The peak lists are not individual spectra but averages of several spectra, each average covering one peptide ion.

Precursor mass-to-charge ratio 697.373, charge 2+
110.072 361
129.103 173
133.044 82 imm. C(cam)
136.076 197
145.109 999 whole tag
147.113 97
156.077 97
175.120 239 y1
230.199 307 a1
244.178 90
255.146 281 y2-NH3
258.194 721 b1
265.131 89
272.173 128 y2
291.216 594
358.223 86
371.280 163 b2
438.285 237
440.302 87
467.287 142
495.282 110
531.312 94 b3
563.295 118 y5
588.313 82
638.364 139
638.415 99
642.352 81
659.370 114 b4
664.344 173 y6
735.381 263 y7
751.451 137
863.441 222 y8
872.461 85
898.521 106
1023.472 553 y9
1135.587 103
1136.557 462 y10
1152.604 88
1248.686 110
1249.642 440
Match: [iTRAQ4plex]-LIC[Carbamidomethyl]QATGFSPR (99%)
PTMs: an iTRAQ 4-plex tag on the N-terminus and carbamidomethylation on C3
Molecular formula: C58[13C]3H100N17[15N]O17S
Theoretical neutral mass: 1392.7306 Da
Bonds covered: 8 of 10

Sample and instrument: Species of origin: Plasmodium falciparum. Peptide fragmentation: HCD.